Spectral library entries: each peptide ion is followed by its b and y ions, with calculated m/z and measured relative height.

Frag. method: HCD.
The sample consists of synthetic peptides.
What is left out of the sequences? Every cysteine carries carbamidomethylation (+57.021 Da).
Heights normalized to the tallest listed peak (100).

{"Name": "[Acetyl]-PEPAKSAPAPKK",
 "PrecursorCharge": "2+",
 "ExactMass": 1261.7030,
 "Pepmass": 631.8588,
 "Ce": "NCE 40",
 "mzs": [372.26, 540.35, 269.11, 698.42, 147.11, 275.21, 994.60, 366.17, 826.51, 611.39, 897.55, 443.30, 497.81, 723.37, 652.33, 413.76, 1123.65, 437.20, 449.28, 891.46],
 "intensities": [100, 49, 32, 25, 23, 23, 20, 14, 13, 12, 12, 11, 10, 8, 6, 4, 3, 2, 2, 2],
 "ion": ["y3", "y5", "b2", "y7", "y1", "y2", "y10", "b3", "y8", "y6", "y9", "y4", "y10++", "b7", "b6", "y8++", "y11", "b4", "y9++", "b9"]}

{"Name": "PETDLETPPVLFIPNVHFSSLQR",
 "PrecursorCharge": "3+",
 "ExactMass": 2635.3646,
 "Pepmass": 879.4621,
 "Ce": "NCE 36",
 "mzs": [1184.62, 443.18, 874.45, 227.10, 737.39, 592.81, 786.35, 1444.77, 590.33, 1297.70, 175.12, 926.02, 328.15, 685.30, 1079.53, 1087.56, 437.73, 973.52, 1557.85, 1167.60, 556.26, 1192.61, 1753.97, 487.26],
 "intensities": [100, 26, 20, 19, 18, 15, 15, 15, 12, 12, 11, 11, 10, 8, 8, 8, 6, 6, 6, 5, 3, 3, 3, 2],
 "ion": ["y10", "b4", "y7", "b2", "y6", "y10++", "b7", "y12", "y5", "y11", "y1", "y16++", "b3", "b6", "b10", "y9", "y7++", "y8", "y13", "b21++", "b5", "b11", "y15", "y8++"]}

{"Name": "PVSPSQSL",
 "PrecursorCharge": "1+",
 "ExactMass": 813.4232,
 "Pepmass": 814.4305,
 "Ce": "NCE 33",
 "mzs": [531.28, 618.31, 284.16, 596.30, 347.19, 197.13, 683.34, 468.25, 381.21, 434.22, 132.10],
 "intensities": [100, 46, 27, 13, 11, 9, 8, 7, 6, 6, 5],
 "ion": ["y5", "y6", "b3", "b6", "y3", "b2", "b7", "b5", "b4", "y4", "y1"]}

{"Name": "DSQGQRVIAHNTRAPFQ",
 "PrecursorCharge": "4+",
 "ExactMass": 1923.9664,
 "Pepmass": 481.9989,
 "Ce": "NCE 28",
 "mzs": [532.29, 574.98, 147.08, 603.99, 203.07, 593.64, 833.43, 485.75, 513.28, 719.38, 544.62, 470.60, 521.26, 618.34, 512.27, 391.20, 478.25, 577.81, 797.93, 294.14],
 "intensities": [100, 88, 40, 33, 15, 14, 14, 11, 8, 8, 7, 6, 6, 5, 4, 3, 3, 3, 3, 2],
 "ion": ["y14+++", "y15+++", "y1", "y16+++", "b2", "b16+++", "y7", "y8++", "y13+++", "y6", "b15+++", "y12+++", "y9++", "y5", "b14+++", "y3", "b9++", "y10++", "y14++", "y2"]}